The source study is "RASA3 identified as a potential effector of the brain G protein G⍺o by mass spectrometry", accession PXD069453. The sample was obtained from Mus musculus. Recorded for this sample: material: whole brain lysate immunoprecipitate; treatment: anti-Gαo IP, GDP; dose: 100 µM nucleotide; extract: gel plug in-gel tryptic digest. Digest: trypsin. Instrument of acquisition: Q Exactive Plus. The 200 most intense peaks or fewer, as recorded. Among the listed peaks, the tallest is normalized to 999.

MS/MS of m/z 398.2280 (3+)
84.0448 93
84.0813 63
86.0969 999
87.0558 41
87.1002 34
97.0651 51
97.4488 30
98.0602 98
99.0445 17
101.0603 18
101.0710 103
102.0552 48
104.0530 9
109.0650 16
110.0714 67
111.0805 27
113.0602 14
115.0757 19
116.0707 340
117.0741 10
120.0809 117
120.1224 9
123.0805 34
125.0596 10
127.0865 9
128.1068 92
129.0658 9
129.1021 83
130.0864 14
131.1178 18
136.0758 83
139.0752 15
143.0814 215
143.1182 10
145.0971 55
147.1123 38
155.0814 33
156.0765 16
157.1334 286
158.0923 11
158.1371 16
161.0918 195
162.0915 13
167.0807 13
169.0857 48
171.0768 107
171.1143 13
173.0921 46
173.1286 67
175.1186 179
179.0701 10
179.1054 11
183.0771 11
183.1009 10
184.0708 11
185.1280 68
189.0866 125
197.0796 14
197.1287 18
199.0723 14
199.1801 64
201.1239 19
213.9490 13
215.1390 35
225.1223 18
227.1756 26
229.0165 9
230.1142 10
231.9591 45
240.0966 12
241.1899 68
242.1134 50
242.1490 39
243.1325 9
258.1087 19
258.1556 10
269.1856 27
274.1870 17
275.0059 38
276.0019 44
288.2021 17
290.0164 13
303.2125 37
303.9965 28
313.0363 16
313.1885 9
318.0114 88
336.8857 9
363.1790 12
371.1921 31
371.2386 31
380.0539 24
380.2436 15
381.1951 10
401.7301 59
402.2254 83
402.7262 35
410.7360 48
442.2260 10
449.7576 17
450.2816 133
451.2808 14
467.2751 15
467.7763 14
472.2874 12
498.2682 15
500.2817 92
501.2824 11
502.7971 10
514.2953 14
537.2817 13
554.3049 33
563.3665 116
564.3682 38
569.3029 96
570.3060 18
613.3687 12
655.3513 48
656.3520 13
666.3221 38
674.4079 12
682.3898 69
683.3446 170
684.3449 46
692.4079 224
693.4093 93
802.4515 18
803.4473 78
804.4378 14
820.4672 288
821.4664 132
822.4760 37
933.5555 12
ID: TSAQLFVTGIR
Chance of being right: 0.70
Not ruled out: TSALQFVTGIR - 0.25
Two adjacent residues could be the other way round.
Neutral mass: 1191.662 Da
Ions assigned under the best match: 175.1186 is y1, 288.2021 is y2, 692.4079 is y6, 933.5555 is y8, 467.2751 is y8(2+), 502.7971 is y9(2+), 189.0866 is b2, 158.0923 is y1-17, 171.0768 is b2-18, 242.1134 is b3-18, 161.0918 is a2, 313.1885 is int(AQL), 84.0448 is imm Q-17, 86.0969 is imm L/I, 101.0710 is imm Q, 120.0809 is imm F, 87.1002 is imm L/I isotope, 467.7763 is y8(2+) isotope, 693.4093 is y6 isotope